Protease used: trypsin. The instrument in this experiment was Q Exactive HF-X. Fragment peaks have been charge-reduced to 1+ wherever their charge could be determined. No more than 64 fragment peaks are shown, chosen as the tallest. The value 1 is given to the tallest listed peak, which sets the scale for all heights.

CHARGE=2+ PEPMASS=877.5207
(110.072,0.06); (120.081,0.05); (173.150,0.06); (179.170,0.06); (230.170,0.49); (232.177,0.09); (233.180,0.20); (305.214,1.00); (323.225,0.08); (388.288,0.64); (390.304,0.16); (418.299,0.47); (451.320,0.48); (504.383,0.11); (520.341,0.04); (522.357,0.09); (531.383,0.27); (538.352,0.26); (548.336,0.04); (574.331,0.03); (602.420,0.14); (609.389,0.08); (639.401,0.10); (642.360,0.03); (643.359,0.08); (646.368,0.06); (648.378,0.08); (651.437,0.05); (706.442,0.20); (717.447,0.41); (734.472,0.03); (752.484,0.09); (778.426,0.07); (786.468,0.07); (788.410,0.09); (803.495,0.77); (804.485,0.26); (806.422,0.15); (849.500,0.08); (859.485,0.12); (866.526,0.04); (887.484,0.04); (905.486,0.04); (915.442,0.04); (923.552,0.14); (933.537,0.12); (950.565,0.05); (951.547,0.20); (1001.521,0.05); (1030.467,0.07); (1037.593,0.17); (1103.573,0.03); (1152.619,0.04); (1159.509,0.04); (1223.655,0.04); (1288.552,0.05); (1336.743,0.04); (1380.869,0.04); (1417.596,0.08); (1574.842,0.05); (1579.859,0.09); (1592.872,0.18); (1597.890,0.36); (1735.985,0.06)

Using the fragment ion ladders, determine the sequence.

The precursor has m/z 877.5207 and charge 2+, which gives a neutral mass of 1753.027 Da.

Beginning at water plus a proton (19.018), read the y ions from the C-terminus:
y1 451.320: +432.302 = K(+304.21)
y2 522.357: +71.037 = A
y3 609.389: +87.032 = S
y4 706.442: +97.053 = P
y5 803.495: +97.053 = P
y6 950.565: +147.070 = F
y7 1037.593: +87.028 = S
y8 1152.619: +115.026 = D
y9 1223.655: +71.036 = A
y10 1336.743: +113.088 = L/I
Final y -> MH+: 417.29 = L/I with the terminal +304.21

b series read N-terminus first; origin at a proton (1.007):
b1 418.299: +417.292 = L/I with the terminal +304.21
b2 531.383: +113.084 = L/I
b3 602.420: +71.037 = A
b4 717.447: +115.027 = D
b5 804.485: +87.038 = S
b6 951.547: +147.062 = F

With a calculated mass of 1753.027 Da, [+304.2071]-LLADSFPPSAK[+304.2071] is the matched peptide. Telling L from I takes more than these masses.

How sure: 0.99
Ions assigned:
Imm-F	120.08
tag ion	305.21
a1+	390.30
b1+	418.30
y1+	451.32
y2+	522.36
b2+	531.38
b3+	602.42
y3+	609.39
y4+	706.44
b4+	717.45
b5-H2O+	786.47
y5+	803.50
b5+	804.49
a6+	923.55
b6-H2O+	933.54
y6+	950.57
b6+	951.55
y7+	1037.59
y8+	1152.62
y9+	1223.66
y10+	1336.74